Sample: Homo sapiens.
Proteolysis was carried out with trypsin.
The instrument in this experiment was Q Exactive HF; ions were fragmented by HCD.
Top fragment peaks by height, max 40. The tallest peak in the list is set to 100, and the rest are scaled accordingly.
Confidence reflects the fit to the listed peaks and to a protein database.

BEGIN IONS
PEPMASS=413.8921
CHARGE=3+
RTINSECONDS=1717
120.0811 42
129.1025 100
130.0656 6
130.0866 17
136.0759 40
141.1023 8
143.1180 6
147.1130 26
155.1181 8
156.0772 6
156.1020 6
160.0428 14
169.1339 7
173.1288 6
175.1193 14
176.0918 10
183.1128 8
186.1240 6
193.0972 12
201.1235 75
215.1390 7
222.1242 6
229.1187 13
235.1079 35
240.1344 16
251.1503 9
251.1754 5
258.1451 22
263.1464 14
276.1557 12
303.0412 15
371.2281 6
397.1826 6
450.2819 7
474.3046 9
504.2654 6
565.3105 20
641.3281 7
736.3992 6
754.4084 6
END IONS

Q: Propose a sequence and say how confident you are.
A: DLEKIHLDEK
Confidence: 0.99

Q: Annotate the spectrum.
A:
129.10  y1-H2O
130.09  y1-NH3
147.11  y1
201.12  a2
229.12  b2
258.15  y2-H2O
276.16  y2
371.23  internal LEK
504.27  y4
641.33  y5
736.40  b6
754.41  y6

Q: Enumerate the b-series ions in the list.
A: b2 and b6.

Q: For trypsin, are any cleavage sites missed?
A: Uncut after K4; total 1.

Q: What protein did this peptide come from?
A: Transaldolase (TALDO1, P37837), residues 283 to 292.

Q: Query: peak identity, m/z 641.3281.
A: You are looking at y5 at m/z 641.3281, which corresponds to the last 5 residues (HLDEK), charge 1+.